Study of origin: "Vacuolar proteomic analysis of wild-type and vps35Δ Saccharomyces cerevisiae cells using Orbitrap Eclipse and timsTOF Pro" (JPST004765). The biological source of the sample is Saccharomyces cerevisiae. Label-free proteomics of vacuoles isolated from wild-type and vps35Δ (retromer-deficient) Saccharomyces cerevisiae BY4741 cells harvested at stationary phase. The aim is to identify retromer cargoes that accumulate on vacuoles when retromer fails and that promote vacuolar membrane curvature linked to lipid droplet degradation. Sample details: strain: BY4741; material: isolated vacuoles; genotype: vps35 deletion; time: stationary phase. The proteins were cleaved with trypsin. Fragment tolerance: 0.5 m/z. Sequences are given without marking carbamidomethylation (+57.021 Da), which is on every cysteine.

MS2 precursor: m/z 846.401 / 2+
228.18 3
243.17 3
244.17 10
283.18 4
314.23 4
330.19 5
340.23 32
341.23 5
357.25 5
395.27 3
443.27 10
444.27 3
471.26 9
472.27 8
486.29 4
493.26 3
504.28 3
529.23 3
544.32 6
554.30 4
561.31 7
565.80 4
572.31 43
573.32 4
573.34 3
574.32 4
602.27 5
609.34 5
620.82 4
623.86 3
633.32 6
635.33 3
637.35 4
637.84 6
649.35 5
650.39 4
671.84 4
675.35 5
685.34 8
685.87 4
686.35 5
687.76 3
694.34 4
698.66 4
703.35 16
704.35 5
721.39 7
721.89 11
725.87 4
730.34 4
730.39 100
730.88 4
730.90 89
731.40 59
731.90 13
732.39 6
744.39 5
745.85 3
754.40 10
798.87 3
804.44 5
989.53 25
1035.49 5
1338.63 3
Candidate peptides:
* TMPIEMPDKYELGPA [very strong]
Modified residues: none
Molecular formula: C75H118N16O24S2
Calculated mass: 1690.7946 Da
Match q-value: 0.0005
Residues the ladder does not order: T1-M2, P7-K9, G13-A15
Peak assignments:
| m/z | ion |
|---|---|
| 244.17 | y3 |
| 330.19 | b3 |
| 340.23 | y4-NH3 |
| 357.25 | y4 |
| 443.27 | b4 |
| 444.27 | b4 iso1 |
| 486.29 | y5 |
| 544.32 | a5 |
| 554.30 | b5-H2O |
| 572.31 | b5 |
| 573.32 | b5 iso1 |
| 649.35 | y6 |
| 675.35 | a6 |
| 685.34 | b6-H2O |
| 703.35 | b6 |
| 704.35 | b6 iso1 |
| 730.39 | y13(2+) |
| 989.53 | y9 |